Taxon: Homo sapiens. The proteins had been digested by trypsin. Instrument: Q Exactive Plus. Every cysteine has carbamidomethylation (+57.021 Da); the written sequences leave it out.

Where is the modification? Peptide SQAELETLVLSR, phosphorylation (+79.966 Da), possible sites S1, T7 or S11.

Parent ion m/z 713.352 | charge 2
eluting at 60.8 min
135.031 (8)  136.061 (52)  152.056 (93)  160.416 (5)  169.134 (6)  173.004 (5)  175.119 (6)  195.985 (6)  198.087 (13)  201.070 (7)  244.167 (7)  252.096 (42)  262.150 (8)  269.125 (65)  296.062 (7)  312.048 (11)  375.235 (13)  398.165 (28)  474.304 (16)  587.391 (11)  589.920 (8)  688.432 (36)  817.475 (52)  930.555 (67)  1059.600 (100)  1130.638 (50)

The modified site is S1, giving S(+79.97)QAELETLVLSR. The ions y7 at 817.475, y8 at 930.555 and y9 at 1059.600 fit S1 and not T7. Judged by y7 at 817.475, y8 at 930.555 and y9 at 1059.600, the fit is to S1 and not to S11.

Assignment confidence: firm
Fragment annotation:
175.119  y1
262.150  y2
375.235  y3
474.304  y4
587.391  y5
688.432  y6
817.475  y7
930.555  y8
1059.600  y9
1130.638  y10
296.062  b2
198.087  b2-H3PO4
269.125  b3-H3PO4
398.165  b4-H3PO4